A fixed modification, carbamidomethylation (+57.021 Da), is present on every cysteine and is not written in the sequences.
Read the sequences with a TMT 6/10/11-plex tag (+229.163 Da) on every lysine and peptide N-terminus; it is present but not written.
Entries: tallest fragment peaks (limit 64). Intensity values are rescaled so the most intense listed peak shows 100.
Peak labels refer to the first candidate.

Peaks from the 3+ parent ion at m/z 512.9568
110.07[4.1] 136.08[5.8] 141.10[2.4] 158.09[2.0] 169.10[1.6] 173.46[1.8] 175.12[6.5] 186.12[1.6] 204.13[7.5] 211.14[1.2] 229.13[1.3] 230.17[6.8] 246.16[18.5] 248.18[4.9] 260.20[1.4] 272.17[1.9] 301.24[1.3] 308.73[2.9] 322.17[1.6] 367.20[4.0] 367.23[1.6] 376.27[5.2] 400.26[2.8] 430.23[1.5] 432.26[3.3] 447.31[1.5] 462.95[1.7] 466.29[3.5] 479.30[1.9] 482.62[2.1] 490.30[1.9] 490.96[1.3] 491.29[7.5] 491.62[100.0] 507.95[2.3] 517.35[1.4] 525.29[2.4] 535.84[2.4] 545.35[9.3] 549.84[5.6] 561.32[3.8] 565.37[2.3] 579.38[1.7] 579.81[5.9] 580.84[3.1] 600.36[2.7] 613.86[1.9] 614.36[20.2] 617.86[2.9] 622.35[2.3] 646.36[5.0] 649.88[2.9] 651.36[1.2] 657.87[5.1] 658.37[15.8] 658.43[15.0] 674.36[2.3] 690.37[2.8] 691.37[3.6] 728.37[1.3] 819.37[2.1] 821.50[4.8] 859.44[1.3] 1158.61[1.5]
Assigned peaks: 175.12 = y1 +R | 246.16 = y2 +A | 674.36 = y5 +WIE | 580.84 = y7 2+ +KE | 525.29 = b4 2+ | 646.36 = b6 2+ +IE | 158.09 = y1-NH3 | 229.13 = y2-NH3 | 491.62 = prec-CH4SO 3+ | 230.17 = tag ion
Sequence: M[Oxidation]KEWIEAR (prob. 0.90)
PTMs: oxidation on M1
Formula: C63[13C]8H115N15[15N]2O18S
Mass error: -3.3 ppm
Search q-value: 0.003
Taxon: Chaetomium thermophilum
Measured neutral mass: 1535.849 Da

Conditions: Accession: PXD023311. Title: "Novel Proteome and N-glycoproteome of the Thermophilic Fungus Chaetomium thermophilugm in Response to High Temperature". Material from Thermochaetoides thermophila was analysed. Conditions of this sample: strain: CGMCC 3.17990; material: mycelium; medium: CCM medium; time: 3 days growth; temperature: 30, 50 and 55 °C mixed in one TMT set; fraction: 12. The digesting enzyme was trypsin. The instrument was Q Exactive Plus, and the fragmentation method was HCD.